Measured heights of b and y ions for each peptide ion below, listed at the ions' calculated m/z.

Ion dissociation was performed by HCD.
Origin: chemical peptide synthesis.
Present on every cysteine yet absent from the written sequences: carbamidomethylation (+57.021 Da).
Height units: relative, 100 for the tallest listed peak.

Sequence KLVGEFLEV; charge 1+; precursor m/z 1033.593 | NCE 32
• 787.471[100%] = b7
• 916.514[83%] = b8
• 527.319[80%] = b5
• 674.387[70%] = b6
• 341.255[31%] = b3
• 398.276[15%] = b4
• 242.186[15%] = b2
• 360.213[14%] = y3

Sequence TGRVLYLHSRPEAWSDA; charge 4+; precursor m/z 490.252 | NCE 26
• 623.652[100%] = b16(3+)
• 740.905[24%] = b13(2+)
• 585.309[23%] = b15(3+)
• 556.299[14%] = b14(3+)
• 205.082[9%] = y2
• 494.272[8%] = b13(3+)
• 833.944[8%] = b14(2+)
• 690.393[7%] = b6
• 470.772[6%] = b8(2+)
• 803.477[5%] = b7
• 592.338[5%] = b10(2+)
• 705.386[5%] = b12(2+)
• 159.076[2%] = b2
• 514.288[2%] = b9(2+)

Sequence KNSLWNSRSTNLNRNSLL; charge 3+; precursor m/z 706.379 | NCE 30
• 995.017[100%] = y17(2+)
• 937.995[59%] = y16(2+)
• 837.937[43%] = y14(2+)
• 894.479[20%] = y15(2+)
• 744.898[15%] = y13(2+)
• 986.517[13%] = b8
• 701.365[11%] = b12(2+)
• 132.102[6%] = y1
• 243.145[6%] = b2
• 687.876[4%] = y12(2+)
• 716.405[3%] = y6
• 330.177[3%] = b3
• 1131.612[3%] = y10
• 493.762[2%] = b8(2+)
• 936.975[2%] = b16(2+)
• 443.261[2%] = b4
• 1044.580[2%] = y9
• 245.186[2%] = y2

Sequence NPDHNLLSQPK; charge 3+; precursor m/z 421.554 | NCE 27
• 459.256[100%] = y4
• 244.166[49%] = y2
• 572.340[49%] = y5
• 574.807[23%] = y10(2+)
• 526.280[10%] = y9(2+)
• 468.767[9%] = y8(2+)
• 464.189[6%] = b4
• 685.424[6%] = y6
• 691.316[6%] = b6
• 578.232[6%] = b5
• 799.467[5%] = y7
• 286.674[4%] = y5(2+)
• 232.598[4%] = b4(2+)
• 289.620[3%] = b5(2+)
• 147.113[3%] = y1
• 230.132[2%] = y4(2+)
• 372.224[2%] = y3
• 346.162[2%] = b6(2+)
• 343.216[1%] = y6(2+)
• 936.526[1%] = y8
• 212.103[1%] = b2
• 1051.553[1%] = y9

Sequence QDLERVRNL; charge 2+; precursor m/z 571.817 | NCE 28
• 450.275[100%] = y7(2+)
• 506.270[30%] = b8(2+)
• 449.249[16%] = b7(2+)
• 329.211[12%] = y5(2+)
• 393.733[10%] = y6(2+)
• 501.314[8%] = y4
• 402.246[5%] = y3
• 244.093[5%] = b2
• 657.415[3%] = y5
• 507.788[3%] = y8(2+)
• 246.145[3%] = y2
• 357.177[2%] = b3
• 642.321[2%] = b5
• 486.219[2%] = b4
• 741.389[2%] = b6
• 132.102[1%] = y1